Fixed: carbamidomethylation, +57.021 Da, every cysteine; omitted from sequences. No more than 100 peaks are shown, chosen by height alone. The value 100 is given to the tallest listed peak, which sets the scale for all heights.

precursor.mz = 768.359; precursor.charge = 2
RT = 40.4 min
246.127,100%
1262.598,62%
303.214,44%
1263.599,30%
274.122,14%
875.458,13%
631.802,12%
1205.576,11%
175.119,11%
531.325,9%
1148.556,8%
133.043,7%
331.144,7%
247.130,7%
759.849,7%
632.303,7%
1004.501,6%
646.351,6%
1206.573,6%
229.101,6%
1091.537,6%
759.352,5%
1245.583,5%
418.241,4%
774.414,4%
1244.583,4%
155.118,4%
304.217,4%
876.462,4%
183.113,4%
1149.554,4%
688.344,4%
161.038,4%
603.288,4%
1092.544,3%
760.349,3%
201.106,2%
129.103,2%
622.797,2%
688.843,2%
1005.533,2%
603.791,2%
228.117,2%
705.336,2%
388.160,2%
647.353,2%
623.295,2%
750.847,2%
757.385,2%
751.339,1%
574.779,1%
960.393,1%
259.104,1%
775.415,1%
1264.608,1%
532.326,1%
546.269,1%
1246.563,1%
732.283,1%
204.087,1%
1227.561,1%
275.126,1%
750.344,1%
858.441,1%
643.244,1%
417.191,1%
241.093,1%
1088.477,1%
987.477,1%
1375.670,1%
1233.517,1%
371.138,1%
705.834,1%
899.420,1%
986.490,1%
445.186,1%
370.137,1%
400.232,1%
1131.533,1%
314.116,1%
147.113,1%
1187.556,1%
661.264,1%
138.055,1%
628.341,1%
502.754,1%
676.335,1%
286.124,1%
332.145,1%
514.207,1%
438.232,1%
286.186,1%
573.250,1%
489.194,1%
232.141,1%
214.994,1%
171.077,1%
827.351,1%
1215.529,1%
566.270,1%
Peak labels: 175.119 is y1 | 303.214 is y2 | 418.241 is y3 | 531.325 is y4 | 646.351 is y5 | 774.414 is y6 | 875.458 is y7 | 438.232 is y7^2 | 1004.501 is y8 | 502.754 is y8^2 | 1091.537 is y9 | 546.269 is y9^2 | 1148.556 is y10 | 574.779 is y10^2 | 1205.576 is y11 | 603.288 is y11^2 | 1262.598 is y12 | 631.802 is y12^2 | 1375.670 is y13 | 688.344 is y13^2 | 274.122 is b2 | 331.144 is b3 | 445.186 is b5 | 661.264 is b7 | 286.186 is y2-NH3 | 400.232 is y3-H2O | 628.341 is y5-H2O | 757.385 is y6-NH3 | 986.490 is y8-H2O | 987.477 is y8-NH3 | 1131.533 is y10-NH3 | 566.270 is y10-NH3^2 | 1187.556 is y11-H2O | 1244.583 is y12-H2O | 622.797 is y12-H2O^2 | 514.207 is b6-H2O | 643.244 is b7-H2O | 133.043 is a1 | 246.127 is a2 | 417.191 is a5 | 759.352 is precursor-H2O^2 | 759.849 is precursor-NH3^2 | 259.104 is int GGGS | 247.130 is a2 M+1 | 275.126 is b2 M+1 | 304.217 is y2 M+1 | 332.145 is b3 M+1 | 532.326 is y4 M+1 | 603.791 is y11^2 M+1 | 623.295 is y12-H2O^2 M+1 | 632.303 is y12^2 M+1 | 647.353 is y5 M+1 | 688.843 is y13^2 M+1 | 760.349 is precursor-NH3^2 M+1 | 775.415 is y6 M+1 | 876.462 is y7 M+1 | 1092.544 is y9 M+1 | 1149.554 is y10 M+1 | 1206.573 is y11 M+1 | 1245.583 is y12-H2O M+1 | 1263.599 is y12 M+1 | 1264.608 is y12 M+2
Ranking:
- CIGGGSETQDLDKR (prob. 0.99)
Chemical formula: C60H102N20O25S; Calculated mass: 1534.7046 Da; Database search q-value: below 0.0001

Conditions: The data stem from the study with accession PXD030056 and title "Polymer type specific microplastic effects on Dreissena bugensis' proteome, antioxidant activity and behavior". The specimen is from Dreissena rostriformis bugensis. Sample conditions: material: digestive gland. Proteolytic enzyme: trypsin. Recorded on Q Exactive HF-X.